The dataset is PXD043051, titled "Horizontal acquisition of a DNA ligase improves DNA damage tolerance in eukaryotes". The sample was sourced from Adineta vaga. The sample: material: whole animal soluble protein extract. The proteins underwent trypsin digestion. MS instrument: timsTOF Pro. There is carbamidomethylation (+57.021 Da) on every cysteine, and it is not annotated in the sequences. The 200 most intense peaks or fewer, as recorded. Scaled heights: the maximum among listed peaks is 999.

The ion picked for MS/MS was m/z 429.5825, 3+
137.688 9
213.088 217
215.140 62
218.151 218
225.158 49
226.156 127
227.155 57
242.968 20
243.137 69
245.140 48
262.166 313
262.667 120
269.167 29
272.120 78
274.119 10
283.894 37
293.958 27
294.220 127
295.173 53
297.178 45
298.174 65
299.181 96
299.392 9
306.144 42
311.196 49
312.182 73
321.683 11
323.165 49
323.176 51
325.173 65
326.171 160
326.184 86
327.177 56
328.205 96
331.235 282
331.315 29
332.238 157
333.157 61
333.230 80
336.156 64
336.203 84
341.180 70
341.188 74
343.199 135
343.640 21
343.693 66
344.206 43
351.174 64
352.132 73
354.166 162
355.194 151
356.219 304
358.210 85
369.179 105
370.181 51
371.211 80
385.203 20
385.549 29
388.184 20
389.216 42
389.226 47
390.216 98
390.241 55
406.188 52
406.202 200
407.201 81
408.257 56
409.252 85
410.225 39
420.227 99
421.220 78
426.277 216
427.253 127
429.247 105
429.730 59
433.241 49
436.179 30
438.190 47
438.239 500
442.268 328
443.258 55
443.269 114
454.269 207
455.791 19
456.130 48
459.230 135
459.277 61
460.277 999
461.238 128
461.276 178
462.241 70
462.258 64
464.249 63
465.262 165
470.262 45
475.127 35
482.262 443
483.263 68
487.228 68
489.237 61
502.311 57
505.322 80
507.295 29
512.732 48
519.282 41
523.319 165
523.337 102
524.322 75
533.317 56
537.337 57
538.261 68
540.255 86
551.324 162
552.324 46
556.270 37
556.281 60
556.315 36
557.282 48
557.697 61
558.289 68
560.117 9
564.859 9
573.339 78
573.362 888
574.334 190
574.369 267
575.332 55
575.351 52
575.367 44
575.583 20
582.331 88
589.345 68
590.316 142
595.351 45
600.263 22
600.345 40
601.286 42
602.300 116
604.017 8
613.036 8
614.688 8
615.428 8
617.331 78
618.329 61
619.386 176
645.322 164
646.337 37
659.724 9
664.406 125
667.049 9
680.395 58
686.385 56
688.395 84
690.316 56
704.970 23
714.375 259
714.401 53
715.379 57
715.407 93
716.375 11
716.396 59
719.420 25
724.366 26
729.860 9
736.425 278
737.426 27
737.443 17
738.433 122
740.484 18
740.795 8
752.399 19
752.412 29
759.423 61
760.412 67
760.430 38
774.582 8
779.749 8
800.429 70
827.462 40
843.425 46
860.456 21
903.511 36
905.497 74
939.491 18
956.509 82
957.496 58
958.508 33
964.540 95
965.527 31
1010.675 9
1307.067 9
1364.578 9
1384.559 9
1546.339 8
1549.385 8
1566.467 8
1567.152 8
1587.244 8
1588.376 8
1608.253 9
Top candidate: PKPDIYLELAK
Estimated confidence: 0.99
Modifications: none; Elemental formula: C61H99N13O17; Monoisotopic mass: 1285.7282 Da; Error: -2.0 ppm; Share of listed intensity explained: 38%; Cleavages seen: 9 of 10; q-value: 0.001; Stretches of unproven order: A10-K11
Fragment matches: 218.151 (y2) | 226.156 (b2) | 326.171 (internal PDI) | 327.177 (internal PDI M+1) | 331.235 (y3) | 356.219 (internal LEL) | 390.241 (internal IYL) | 406.202 (internal YLE) | 407.201 (internal YLE M+1) | 420.227 (b4-H2O) | 438.239 (b4) | 442.268 (y4-H2O) | 443.258 (y4-NH3) | 443.269 (y4-H2O M+1) | 454.269 (internal KPDI) | 460.277 (y4) | 461.276 (y4 M+1) | 489.237 (internal PDIY) | 519.282 (internal IYLE) | 533.317 (b5-H2O) | 551.324 (b5) | 552.324 (b5 M+1) | 573.362 (y5) | 574.369 (y5 M+1) | 595.351 (y10^2) | 686.385 (a6) | 714.375 (b6) | 715.379 (b6 M+1) | 736.425 (y6) | 737.426 (y6 M+1) | 827.462 (b7) | 939.491 (b8-NH3) | 956.509 (b8) | 964.540 (y8)